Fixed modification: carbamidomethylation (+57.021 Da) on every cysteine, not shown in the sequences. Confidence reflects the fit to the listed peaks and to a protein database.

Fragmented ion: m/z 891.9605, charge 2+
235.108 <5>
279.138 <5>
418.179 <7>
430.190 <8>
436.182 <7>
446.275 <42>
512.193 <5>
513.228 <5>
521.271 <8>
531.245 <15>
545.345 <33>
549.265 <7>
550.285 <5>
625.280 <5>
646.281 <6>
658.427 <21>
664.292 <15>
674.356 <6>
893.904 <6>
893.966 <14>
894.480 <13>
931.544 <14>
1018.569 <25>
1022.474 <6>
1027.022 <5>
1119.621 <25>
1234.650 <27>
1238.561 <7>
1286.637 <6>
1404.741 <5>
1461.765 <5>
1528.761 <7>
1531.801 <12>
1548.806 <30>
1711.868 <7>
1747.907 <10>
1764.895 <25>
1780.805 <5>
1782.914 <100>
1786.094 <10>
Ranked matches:
  AYSGGLDTSCILVWLK	high, 99%
Monoisotopic mass: 1781.9022 Da
Bonds covered: 12 of 15
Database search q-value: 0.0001
Measured neutral mass: 1781.906 Da
Cleavage: one end was not made by the enzyme
Peak labels:
235.108 <5> b2
279.138 <5> ?
418.179 <7> ?
430.190 <8> ?
436.182 <7> b5
446.275 <42> y3
512.193 <5> ?
513.228 <5> ?
521.271 <8> a6
531.245 <15> ?
545.345 <33> y4
549.265 <7> b6
550.285 <5> ?
625.280 <5> ?
646.281 <6> b7-H2O
658.427 <21> y5
664.292 <15> b7
674.356 <6> ?
893.904 <6> ?
893.966 <14> ?
894.480 <13> ?
931.544 <14> y7
1018.569 <25> y8
1022.474 <6> ?
1027.022 <5> ?
1119.621 <25> y9
1234.650 <27> y10
1238.561 <7> b12
1286.637 <6> ?
1404.741 <5> y12
1461.765 <5> y13
1528.761 <7> ?
1531.801 <12> ?
1548.806 <30> y14
1711.868 <7> y15
1747.907 <10> ?
1764.895 <25> ?
1780.805 <5> ?
1782.914 <100> p
1786.094 <10> ?

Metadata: Source species: Mus musculus. Conditions of this sample: treatment: proximity-dependent biotinylation of Lima1 interactors; extract: anti-biotin antibody enrichment of biotinylated peptides. Proteins were subjected to digestion with trypsin. Which instrument? timsTOF Pro. Peaks come from MaxQuant's processed lists, in which most multiply charged fragments are given as 1+.